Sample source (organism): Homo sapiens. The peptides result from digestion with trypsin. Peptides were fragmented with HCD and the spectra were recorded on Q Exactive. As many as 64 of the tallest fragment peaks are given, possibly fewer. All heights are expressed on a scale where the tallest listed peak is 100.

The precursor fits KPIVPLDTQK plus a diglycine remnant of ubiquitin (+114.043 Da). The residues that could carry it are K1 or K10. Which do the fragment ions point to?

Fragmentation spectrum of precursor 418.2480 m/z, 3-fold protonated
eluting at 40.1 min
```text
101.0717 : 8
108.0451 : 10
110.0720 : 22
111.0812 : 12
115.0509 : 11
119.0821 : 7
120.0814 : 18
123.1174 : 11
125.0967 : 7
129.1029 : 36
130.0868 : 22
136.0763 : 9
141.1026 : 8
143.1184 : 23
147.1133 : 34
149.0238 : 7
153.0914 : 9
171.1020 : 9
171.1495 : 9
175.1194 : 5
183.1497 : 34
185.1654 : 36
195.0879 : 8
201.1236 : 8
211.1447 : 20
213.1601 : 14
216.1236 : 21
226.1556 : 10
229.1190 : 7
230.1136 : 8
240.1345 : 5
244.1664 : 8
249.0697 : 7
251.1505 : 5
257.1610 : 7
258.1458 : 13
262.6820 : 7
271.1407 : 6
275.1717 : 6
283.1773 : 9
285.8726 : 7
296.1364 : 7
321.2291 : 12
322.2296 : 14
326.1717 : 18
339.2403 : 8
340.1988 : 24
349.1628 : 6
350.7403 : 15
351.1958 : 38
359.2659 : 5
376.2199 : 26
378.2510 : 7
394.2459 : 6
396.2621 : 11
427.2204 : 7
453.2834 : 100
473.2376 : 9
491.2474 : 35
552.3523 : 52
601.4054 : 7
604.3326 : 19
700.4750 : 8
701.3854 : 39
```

The modification resides on K1; written in full, K[GG]PIVPLDTQK. ion(s): b3 at 453.2834, b4 at 552.3523 and y6 at 701.3854 | fits: K1 | does not fit: K10.

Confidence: confident
Assigned peaks:
ion	m/z
imm Q	101.0717
y1-H2O	129.1029
y1-NH3	130.0868
y1	147.1133
internal PI-CO	183.1497
internal IV-CO	185.1654
internal LD-CO	201.1236
internal PI	211.1447
internal IV	213.1601
internal LD	229.1190
internal TQ	230.1136
y2-H2O	257.1610
y2-NH3	258.1458
y2	275.1717
internal PLD	326.1717
b2	340.1988
y6^2	351.1958
y3	376.2199
internal PLDT	427.2204
b3	453.2834
y4-H2O	473.2376
y4	491.2474
b4	552.3523
y5	604.3326
y6	701.3854